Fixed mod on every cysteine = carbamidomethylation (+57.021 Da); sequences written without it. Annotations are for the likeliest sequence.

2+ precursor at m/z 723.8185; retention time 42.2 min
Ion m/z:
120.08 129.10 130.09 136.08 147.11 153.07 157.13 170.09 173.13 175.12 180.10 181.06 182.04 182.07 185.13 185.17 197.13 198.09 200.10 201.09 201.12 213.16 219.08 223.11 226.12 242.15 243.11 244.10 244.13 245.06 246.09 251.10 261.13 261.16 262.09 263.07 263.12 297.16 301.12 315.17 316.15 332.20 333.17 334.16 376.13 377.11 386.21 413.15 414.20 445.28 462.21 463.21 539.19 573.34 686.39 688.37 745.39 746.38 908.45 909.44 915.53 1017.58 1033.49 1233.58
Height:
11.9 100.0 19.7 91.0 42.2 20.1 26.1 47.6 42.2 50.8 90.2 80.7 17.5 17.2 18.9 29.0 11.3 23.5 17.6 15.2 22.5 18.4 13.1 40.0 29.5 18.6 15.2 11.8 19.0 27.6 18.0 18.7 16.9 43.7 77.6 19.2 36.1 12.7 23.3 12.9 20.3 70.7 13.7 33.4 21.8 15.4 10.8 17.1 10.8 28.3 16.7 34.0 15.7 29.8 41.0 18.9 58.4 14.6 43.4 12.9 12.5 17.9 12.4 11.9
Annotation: y1 147.11, y2 261.16, y3 332.20, y4 445.28, y6 573.34, y7 688.37, y8 745.39, y9 908.45, b2 262.09, b3 376.13, b4 539.19, y1-H2O 129.10, y1-NH3 130.09, y2-NH3 244.13, y3-NH3 315.17, b2-CH4SO 198.09, b2-NH3 245.06, int(GAI) 242.15, int(GDGA) 301.12, Imm-Y 136.08
Putative IDs:
1. NM(+15.99)NYYGDGAIANK	99%
Mass error: -1.4 ppm
Matched intensity: 42%
Bond coverage: 10 of 12
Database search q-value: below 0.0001
Measured neutral mass: 1445.622 Da
Residues the ladder does not order: N1-M2, G8-A9

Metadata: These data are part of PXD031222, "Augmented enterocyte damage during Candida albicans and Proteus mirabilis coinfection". Species in the dataset: Candida albicans and Proteus mirabilis HI4320. The protease used was trypsin. The instrument was Q Exactive HF.